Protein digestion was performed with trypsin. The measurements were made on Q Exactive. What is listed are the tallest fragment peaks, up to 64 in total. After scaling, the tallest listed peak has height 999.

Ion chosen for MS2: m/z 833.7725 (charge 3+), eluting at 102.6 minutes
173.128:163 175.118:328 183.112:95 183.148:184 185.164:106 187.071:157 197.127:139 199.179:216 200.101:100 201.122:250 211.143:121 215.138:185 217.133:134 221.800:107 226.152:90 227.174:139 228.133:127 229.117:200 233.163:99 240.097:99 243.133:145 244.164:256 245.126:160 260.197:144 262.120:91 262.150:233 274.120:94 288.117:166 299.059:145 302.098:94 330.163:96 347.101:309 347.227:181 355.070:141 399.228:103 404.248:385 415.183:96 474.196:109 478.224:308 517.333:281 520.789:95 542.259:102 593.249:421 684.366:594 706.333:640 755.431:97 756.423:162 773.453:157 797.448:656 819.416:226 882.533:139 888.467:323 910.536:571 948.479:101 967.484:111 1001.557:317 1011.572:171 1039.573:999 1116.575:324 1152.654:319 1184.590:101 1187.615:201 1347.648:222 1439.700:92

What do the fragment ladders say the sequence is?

The precursor is at m/z 833.7725, its charge is 3+, and its neutral mass is 2498.296 Da.

y series, read from the C-terminus, beginning at water plus a proton (19.018):
y2 260.197: +241.179 = a gap that may be K + L/I (this step gives no order)
y3 347.227: +87.030 = S
y4 404.248: +57.021 = G
y5 517.333: +113.085 = L/I
y7 773.453: +256.120 = a mass that would fit Q + Q
y8 888.467: +115.014 = D
y9 1001.557: +113.090 = L/I
y10 1116.575: +115.018 = D
y11 1187.615: +71.040 = A
y12 1347.648: +160.033 = C(+57.02)
Taking the last y ion from MH+ leaves 1151.65 = a gap of unknown composition

Series: b; read from: N-terminus; start: a proton (1.007):
b ion 684.366: +683.359 = a gap of unknown composition
b ion 797.448: +113.082 = L/I
b ion 910.536: +113.088 = L/I
b ion 1039.573: +129.037 = E
b ion 1152.654: +113.081 = L/I

That gives [683.359 Da]LLELC[+57.0215]ADLD[256.120 Da]LGS[241.179 Da]; these steps do not settle the rest. L is written for L/I.

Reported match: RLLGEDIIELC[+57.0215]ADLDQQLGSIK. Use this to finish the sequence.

RLLGED accounts for the 683.359 gap (calc. 683.360).
QQ accounts for the 256.120 gap (calc. 256.117).
IK accounts for the 241.179 gap (calc. 241.179).
Whole peptide: calculated 2498.305 Da, measured 2498.296.

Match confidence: secure, 99%
Identified fragments: 260.197 is y2+; 347.227 is y3+; 404.248 is y4+; 517.333 is y5+; 773.453 is y7+; 888.467 is y8+; 1001.557 is y9+; 1116.575 is y10+; 1187.615 is y11+; 1347.648 is y12+; 684.366 is b6+; 797.448 is b7+; 399.228 is b7++; 910.536 is b8+; 1039.573 is b9+; 1152.654 is b10+; 755.431 is y7-H2O+; 756.423 is y7-NH3+; 882.533 is a8+; 1011.572 is a9+; 173.128 is int SI-CO; 183.112 is int SI-H2O; 187.071 is int GE; 199.179 is int LL-CO; 201.122 is int SI; 215.138 is int IE-CO; 227.174 is int LL; 229.117 is int DI; 243.133 is int IE; 274.120 is int LC[+57.0215]; 302.098 is int GED; 347.101 is int C[+57.0215]AD; 415.183 is int LGED; 474.196 is int ELC[+57.0215]A